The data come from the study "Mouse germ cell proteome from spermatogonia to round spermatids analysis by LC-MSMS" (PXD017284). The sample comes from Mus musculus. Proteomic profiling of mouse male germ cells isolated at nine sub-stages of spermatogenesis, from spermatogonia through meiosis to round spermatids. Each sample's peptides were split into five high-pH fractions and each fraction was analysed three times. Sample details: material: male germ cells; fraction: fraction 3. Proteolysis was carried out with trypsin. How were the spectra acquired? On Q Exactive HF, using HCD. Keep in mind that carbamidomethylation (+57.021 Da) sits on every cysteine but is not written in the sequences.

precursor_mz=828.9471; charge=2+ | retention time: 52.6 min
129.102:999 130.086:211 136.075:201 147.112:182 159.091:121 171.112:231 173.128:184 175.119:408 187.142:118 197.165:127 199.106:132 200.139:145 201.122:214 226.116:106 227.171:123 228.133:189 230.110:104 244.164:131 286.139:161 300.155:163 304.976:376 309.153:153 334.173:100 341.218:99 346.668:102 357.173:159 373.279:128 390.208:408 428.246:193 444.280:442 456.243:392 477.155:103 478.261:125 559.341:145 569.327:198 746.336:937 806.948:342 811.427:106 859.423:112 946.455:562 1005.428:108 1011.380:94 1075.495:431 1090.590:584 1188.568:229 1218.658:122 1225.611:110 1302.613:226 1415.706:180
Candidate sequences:
- KLLNLESLPSGDQSR, probability 99%
Modifications: none
Elemental formula: C70H121N21O25
Precursor error: -2.8 ppm
Bonds covered: 9 of 14
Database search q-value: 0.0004
From protein: ATP-dependent RNA helicase SUPV3L1, mitochondrial (Supv3l1, Q80YD1)
Residues: 684-698
Organism: Mus musculus
Residues the ladder does not order: K1-L2, P9-D12, Q13-S14
Peak identities: 175.12: y1 | 341.22: int(LLN) | 357.17: int(NLE) | 390.21: y3 | 746.34: y7 | 859.42: y8 | 946.46: y9 | 1075.50: y10 | 1188.57: y11 | 1302.61: y12 | 1415.71: y13